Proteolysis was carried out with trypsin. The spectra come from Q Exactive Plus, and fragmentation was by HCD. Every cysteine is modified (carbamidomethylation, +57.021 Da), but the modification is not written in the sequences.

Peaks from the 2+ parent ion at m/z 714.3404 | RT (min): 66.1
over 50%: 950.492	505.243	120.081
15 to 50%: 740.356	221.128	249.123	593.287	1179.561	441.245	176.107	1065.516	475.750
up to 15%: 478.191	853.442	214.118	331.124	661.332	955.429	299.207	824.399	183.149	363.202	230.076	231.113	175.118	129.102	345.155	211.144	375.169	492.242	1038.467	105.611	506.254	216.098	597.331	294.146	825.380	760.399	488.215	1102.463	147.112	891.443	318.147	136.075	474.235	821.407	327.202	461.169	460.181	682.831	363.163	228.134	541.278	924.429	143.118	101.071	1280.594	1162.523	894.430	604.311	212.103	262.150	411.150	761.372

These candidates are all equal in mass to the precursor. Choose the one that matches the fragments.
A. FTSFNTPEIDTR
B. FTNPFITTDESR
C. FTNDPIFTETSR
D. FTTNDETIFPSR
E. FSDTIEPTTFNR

C.

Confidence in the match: very high, 99%
Identified fragments:
120.081: immonium F
175.118: y1
183.149: int PI-CO
211.144: int PI
216.098: int TN
221.128: a2
230.076: int ND
231.113: b2-H2O
249.123: b2
262.150: y2
331.124: int TND
345.155: b3-H2O
363.163: b3
363.202: y3
460.181: b4-H2O
461.169: b4-NH3
474.235: y4-H2O
475.750: y8^2
478.191: b4
492.242: y4
593.287: y5
740.356: y6
853.442: y7
950.492: y8
1065.516: y9
1162.523: y10-NH3
1179.561: y10
1280.594: y11